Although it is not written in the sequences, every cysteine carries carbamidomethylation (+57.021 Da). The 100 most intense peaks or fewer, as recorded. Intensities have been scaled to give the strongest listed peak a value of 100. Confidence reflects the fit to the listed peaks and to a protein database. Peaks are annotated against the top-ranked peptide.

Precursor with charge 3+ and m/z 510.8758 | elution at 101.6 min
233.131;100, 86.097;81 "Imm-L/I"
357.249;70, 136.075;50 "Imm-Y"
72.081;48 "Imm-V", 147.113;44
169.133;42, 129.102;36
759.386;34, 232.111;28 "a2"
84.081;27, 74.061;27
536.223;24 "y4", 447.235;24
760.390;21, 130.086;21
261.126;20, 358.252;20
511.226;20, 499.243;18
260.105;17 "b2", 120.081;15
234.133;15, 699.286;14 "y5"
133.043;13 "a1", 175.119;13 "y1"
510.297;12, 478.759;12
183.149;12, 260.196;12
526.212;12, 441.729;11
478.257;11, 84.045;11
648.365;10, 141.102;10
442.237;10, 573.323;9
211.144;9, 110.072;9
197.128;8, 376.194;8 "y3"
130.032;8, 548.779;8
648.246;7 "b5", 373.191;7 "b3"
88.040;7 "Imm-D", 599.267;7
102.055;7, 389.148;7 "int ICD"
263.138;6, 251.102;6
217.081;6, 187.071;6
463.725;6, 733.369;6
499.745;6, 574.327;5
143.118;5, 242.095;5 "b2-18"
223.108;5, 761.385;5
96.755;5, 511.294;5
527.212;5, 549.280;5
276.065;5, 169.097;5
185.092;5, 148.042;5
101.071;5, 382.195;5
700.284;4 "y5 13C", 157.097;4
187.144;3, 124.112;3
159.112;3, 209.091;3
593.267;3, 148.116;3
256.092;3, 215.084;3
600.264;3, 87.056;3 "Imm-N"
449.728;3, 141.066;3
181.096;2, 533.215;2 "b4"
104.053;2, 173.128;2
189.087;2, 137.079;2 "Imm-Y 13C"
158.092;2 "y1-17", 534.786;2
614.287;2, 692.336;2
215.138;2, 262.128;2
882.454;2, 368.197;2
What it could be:
1) CVICDPSYCSNR, 0.99
Elemental formula: C60H95N19O22S3; Monoisotopic mass: 1529.6061 Da; Error: -0.4 ppm; Bonds covered: 8 of 11; Protein match: Rab GDP dissociation inhibitor (TRIADDRAFT_35792, B3RUT3)

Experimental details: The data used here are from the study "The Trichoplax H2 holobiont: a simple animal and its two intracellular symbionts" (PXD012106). The biological source of the sample is Trichoplax sp. H2. Proteins were proteolysed with trypsin. Acquired on Q Exactive with HCD.